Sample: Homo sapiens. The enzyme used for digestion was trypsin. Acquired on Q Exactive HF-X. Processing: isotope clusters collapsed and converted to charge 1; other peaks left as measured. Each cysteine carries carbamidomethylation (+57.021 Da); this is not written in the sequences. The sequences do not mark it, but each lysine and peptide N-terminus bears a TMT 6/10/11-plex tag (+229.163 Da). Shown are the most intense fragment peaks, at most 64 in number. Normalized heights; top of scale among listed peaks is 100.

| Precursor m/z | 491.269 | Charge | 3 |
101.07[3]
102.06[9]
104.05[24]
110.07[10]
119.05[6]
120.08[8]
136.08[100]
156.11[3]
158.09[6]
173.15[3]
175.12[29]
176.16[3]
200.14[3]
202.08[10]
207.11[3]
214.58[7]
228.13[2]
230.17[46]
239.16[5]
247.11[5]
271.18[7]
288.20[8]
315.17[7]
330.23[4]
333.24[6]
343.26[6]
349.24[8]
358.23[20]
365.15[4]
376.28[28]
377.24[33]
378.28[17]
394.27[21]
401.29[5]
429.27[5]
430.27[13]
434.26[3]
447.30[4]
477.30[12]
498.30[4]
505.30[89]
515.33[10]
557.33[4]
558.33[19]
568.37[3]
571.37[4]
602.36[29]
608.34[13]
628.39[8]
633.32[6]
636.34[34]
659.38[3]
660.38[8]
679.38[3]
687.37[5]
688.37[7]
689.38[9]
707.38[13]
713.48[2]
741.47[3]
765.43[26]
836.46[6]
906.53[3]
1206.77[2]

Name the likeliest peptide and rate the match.
1. FQMAYSNLLR (prob. 99%)

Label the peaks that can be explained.
imm. Q at 101.07, imm. M at 104.05, imm. F at 120.08, imm. Y at 136.08, y1-NH3 at 158.09, y1 at 175.12, internal NL-CO at 200.14, internal SN at 202.08, internal NL at 228.13, whole tag at 230.17, y2-NH3 at 271.18, y2 at 288.20, internal SNL at 315.17, a1 at 349.24, internal YSN at 365.15, b1 at 377.24, y3 at 401.29, a2 at 477.30, y4-NH3 at 498.30, b2 at 505.30, y4 at 515.33, y5 at 602.36, a3 at 608.34, b3 at 636.34, a4 at 679.38, b4 at 707.38, y6 at 765.43, y7 at 836.46

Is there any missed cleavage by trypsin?
No, none.